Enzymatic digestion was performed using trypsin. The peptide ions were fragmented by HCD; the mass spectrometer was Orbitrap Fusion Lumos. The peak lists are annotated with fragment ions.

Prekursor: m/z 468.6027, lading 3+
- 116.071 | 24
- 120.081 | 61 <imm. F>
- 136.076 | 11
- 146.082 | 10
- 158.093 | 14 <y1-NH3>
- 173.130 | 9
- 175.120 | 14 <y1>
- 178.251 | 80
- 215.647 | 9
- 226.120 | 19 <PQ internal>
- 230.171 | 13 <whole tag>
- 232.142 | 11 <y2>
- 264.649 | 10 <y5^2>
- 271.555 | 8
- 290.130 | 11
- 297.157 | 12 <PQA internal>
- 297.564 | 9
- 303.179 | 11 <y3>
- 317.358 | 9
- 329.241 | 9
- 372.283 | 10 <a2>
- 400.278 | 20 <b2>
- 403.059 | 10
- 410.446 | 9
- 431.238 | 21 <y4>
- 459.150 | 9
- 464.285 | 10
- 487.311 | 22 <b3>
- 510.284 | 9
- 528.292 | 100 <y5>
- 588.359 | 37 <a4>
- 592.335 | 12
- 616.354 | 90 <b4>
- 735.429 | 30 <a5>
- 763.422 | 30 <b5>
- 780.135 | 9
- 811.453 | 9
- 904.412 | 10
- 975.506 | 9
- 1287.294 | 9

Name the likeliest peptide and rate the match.
  (+229.16)-GLSEFIPQAGR (0.99)

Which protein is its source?
Lipid II isoglutaminyl synthase (glutamine-hydrolyzing) subunit MurT (murT, B8G283), residues 308 to 318.